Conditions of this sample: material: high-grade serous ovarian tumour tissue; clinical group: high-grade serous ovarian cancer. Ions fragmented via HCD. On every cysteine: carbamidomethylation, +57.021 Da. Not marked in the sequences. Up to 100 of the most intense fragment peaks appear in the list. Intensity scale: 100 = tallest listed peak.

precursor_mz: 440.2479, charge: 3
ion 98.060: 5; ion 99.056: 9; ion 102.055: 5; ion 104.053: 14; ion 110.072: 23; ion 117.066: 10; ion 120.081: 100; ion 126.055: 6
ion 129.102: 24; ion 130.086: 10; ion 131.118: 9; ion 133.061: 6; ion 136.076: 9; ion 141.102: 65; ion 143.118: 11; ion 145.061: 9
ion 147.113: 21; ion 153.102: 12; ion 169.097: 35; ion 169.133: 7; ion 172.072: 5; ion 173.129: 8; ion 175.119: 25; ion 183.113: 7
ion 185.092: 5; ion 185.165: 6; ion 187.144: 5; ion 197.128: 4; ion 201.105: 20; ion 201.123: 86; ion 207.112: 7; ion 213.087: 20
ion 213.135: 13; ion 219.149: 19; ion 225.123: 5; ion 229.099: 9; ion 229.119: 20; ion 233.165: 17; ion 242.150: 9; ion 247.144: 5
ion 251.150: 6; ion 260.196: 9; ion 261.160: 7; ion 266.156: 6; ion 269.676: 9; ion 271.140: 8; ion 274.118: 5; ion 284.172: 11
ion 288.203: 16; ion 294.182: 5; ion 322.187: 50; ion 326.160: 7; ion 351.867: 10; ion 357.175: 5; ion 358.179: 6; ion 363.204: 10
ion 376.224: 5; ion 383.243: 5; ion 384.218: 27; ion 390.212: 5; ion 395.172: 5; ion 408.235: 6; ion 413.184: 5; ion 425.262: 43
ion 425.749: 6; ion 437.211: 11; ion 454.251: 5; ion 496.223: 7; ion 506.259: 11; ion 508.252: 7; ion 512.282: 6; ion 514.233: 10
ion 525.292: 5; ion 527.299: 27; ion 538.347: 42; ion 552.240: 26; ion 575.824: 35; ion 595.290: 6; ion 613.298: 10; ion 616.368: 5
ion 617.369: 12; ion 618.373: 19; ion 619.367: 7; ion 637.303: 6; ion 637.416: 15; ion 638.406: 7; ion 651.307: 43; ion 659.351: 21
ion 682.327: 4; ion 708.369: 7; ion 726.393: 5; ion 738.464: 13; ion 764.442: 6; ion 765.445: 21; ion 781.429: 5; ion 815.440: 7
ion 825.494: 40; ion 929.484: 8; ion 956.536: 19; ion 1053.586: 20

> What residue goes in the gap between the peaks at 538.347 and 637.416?
Gap: 99.069 | Match: valine (V) | Residue mass: 99.068

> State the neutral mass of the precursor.
A neutral mass of 1317.722 Da follows from (m/z − 1.00728) × 3.

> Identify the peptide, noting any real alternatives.
PAPPMSTVIHIR
Confidence in the match: high, 99%

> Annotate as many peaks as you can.
141.102 = a2, 425.262 = y3, 538.347 = y4, 825.494 = y7, 169.097 = b2, 575.824 = y10 2+, 527.299 = y9 2+, 384.218 = y10 3+, 175.119 = y1, 110.072 = immonium H, 1053.586 = y9, 956.536 = y8, 288.203 = y2, 637.416 = y5, 104.053 = immonium M, 213.135 = y3 2+, 738.464 = y6, 613.298 = int. PPMSTV, 351.867 = y9 3+, 363.204 = b4, 514.233 = int. PPMST, 269.676 = y4 2+, 408.235 = y3-NH3, 413.184 = int. PPMS, 682.327 = b7
Probable co-eluting peptide: GSFVNGVFEVHK, charge 3, m/z 440.56; its peaks: 145.061 = b2, 147.113 = y1, 284.172 = y2, 383.243 = y3, 512.282 = y4, 659.351 = y5, 815.440 = y7, 929.484 = y8